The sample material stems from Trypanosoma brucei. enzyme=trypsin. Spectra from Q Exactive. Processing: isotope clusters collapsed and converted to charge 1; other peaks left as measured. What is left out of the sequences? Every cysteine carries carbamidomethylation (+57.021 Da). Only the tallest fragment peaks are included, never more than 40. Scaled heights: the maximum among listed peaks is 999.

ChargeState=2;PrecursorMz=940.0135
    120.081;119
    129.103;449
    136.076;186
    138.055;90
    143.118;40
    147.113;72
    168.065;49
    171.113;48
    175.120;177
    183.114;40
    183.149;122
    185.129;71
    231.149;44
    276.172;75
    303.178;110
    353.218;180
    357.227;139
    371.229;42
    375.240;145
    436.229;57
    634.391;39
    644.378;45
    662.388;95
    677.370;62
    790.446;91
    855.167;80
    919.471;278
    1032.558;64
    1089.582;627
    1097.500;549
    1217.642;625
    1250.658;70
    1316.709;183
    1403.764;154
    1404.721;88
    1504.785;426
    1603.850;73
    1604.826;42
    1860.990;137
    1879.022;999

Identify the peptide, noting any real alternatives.
1. KFVTSVQGLNQQLNFR, 99%

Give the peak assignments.
120.081 Imm-F, 143.118 int GL-CO, 171.113 int GL, 175.120 y1, 276.172 b2, 357.227 b3-H2O, 375.240 b3, 436.229 y3, 634.391 a6, 644.378 b6-H2O, 662.388 b6, 677.370 y5, 790.446 b7, 919.471 y7, 1032.558 y8, 1089.582 y9, 1217.642 y10, 1316.709 y11, 1504.785 y13, 1603.850 y14, 1879.022 parent

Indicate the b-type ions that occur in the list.
b2, b3, b6 and b7.

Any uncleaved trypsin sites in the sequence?
Missed after K1; count 1.

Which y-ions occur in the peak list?
y1, y3, y5, y7, y8, y9, y10, y11, y13 and y14.

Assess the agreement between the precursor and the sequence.
Theory gives m/z 940.0129; the error is then +0.7 ppm.